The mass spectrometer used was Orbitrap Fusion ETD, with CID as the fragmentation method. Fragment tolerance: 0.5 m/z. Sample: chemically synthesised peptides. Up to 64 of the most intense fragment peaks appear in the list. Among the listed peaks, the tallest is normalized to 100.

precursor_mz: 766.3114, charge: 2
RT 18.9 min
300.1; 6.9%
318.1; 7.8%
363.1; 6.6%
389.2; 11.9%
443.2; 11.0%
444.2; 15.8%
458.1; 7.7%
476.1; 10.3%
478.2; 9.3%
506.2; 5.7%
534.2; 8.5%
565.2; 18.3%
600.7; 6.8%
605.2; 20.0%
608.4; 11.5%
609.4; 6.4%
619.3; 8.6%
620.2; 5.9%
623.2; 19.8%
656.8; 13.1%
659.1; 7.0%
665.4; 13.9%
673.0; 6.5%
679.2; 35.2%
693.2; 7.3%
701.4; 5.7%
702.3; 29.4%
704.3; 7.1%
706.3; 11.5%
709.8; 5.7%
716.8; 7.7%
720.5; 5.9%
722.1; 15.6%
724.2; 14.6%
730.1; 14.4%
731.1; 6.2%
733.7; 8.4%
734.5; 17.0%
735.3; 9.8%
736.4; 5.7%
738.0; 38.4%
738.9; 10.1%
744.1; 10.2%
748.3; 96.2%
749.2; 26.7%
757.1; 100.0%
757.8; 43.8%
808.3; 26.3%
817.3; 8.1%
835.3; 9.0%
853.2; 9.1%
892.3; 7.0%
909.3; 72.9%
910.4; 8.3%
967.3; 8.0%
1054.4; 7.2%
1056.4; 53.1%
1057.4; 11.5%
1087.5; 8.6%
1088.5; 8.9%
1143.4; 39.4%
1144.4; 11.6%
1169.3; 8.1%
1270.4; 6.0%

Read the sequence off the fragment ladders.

The precursor ion at m/z 766.3114 carries charge 2+, so its neutral mass is 1530.608 Da.

From the C-terminus, the y series, with water plus one proton (19.018) as its origin:
y 363.1: +344.1 = unidentified residues
y 478.2: +115.1 = D
y 565.2: +87.0 = S
y 679.2: +114.0 = N
y 808.3: +129.1 = E
y 909.3: +101.0 = T
y 1056.4: +147.1 = F
y 1143.4: +87.0 = S
MH+ minus the last y ion: 388.2 = unidentified residues

Reading the b ions from the N-terminus, with a proton (1.007) as the start:
b 318.1: +317.1 = a mass that would fit M + W
b 389.2: +71.1 = A
b 476.1: +86.9 = S
b 623.2: +147.1 = F
b 724.2: +101.0 = T
b 853.2: +129.0 = E
b 967.3: +114.1 = N
b 1054.4: +87.1 = S
b 1169.3: +114.9 = D
b 1270.4: +101.1 = T
Final b -> MH+ less water: 243.2 = a mass that would fit D + K/Q, or E + N, or G + W, or R + S

What the steps support is <317.1>ASFTENSDT<243.2>; they leave the rest open.

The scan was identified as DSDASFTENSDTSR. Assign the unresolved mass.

317.1: DSD, 317.086 by calculation
243.2: SR, 243.133 by calculation
Peptide mass: 1530.607 Da (calculated).

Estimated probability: 99%
Interpreted peaks:
  300.1 b(3)-H2O
  318.1 b(3)
  363.1 y(3)
  389.2 b(4)
  458.1 b(5)-H2O
  476.1 b(5)
  478.2 y(4)
  565.2 y(5)
  605.2 b(6)-H2O
  623.2 b(6)
  665.4 y(12)++
  679.2 y(6)
  706.3 b(7)-H2O
  724.2 b(7)
  757.1 parent-H2O++
  808.3 y(7)
  835.3 b(8)-H2O
  853.2 b(8)
  892.3 y(8)-NH3
  909.3 y(8)
  910.4 y(8) 13C
  967.3 b(9)
  1054.4 b(10)
  1056.4 y(9)
  1057.4 y(9) 13C
  1143.4 y(10)
  1144.4 y(10) 13C
  1169.3 b(11)
  1270.4 b(12)